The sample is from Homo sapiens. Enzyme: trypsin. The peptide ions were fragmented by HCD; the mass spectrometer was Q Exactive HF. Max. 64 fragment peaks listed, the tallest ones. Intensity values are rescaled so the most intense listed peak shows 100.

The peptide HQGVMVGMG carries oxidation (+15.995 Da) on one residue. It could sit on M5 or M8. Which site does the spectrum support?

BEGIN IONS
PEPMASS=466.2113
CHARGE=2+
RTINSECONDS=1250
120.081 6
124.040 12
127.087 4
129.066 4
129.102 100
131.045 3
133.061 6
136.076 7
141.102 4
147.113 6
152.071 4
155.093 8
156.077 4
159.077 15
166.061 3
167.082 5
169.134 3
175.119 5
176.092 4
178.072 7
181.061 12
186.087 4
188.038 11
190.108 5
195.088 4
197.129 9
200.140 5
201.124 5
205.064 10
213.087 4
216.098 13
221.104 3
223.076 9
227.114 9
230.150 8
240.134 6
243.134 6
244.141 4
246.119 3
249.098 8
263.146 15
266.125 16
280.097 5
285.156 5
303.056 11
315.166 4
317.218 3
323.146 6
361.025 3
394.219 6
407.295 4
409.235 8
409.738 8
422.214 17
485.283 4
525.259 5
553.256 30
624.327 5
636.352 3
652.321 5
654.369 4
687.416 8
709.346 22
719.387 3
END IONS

M8 is the site: HQGVMVGM[+15.9949]G. M8, not M5, is consistent with y2 at 223.076, b5 at 553.256 and b7 at 709.346.

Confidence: 99%
Peak labels: 159.08 (y2-CH4SO) | 205.06 (y2-H2O) | 216.10 (y3-CH4SO) | 223.08 (y2) | 249.10 (b2-NH3) | 266.13 (b2) | 280.10 (y3) | 285.16 (QGV internal) | 315.17 (y4-CH4SO) | 323.15 (b3) | 394.22 (a4) | 422.21 (b4) | 525.26 (a5) | 553.26 (b5) | 624.33 (a6) | 652.32 (b6) | 709.35 (b7)